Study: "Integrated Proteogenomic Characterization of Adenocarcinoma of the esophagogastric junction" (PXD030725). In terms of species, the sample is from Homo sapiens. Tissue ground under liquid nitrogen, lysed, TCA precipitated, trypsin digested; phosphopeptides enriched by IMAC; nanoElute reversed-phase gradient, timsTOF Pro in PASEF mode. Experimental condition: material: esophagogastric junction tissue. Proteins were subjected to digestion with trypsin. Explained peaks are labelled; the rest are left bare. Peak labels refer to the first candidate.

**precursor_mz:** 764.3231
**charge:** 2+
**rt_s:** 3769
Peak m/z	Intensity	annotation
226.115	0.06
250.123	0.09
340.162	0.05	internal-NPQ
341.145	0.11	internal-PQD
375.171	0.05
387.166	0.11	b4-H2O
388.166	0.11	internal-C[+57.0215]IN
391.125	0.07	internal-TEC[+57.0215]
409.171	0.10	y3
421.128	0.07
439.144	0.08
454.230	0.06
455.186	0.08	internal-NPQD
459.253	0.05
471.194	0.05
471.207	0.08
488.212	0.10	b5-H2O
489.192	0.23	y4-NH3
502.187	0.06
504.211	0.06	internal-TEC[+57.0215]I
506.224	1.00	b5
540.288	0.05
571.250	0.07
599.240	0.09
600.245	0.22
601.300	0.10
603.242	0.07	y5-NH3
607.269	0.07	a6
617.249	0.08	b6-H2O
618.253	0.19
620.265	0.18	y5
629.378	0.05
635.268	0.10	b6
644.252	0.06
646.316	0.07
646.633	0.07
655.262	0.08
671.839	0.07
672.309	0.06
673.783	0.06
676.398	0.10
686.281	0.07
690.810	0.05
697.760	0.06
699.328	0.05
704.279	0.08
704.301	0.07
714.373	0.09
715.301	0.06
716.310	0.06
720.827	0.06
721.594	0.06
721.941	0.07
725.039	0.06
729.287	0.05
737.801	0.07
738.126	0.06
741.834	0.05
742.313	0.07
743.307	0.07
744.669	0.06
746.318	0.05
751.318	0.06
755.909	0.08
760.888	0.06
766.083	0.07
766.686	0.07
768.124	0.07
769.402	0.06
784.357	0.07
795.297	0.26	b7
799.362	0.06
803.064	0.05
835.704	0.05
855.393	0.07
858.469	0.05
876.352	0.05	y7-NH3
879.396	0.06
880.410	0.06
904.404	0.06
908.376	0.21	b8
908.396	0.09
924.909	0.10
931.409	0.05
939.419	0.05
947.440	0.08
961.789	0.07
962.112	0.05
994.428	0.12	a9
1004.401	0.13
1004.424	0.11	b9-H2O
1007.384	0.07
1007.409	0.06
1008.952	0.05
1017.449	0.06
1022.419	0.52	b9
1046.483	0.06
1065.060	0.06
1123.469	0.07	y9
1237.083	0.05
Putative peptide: EFGATEC[+57.0215]INPQDF
Match probability: 99%
Mods: carbamidomethylation on C7
Molecular formula: C66H94N16O24S
Cleavages seen: 7 of 12
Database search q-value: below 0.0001
From protein: Alcohol dehydrogenase class-3 (ADH5, P11766)
Residues: 234-246
Peptide ends: one end was not made by the enzyme
Order not shown by the fragments: E1-A4, Q11-F13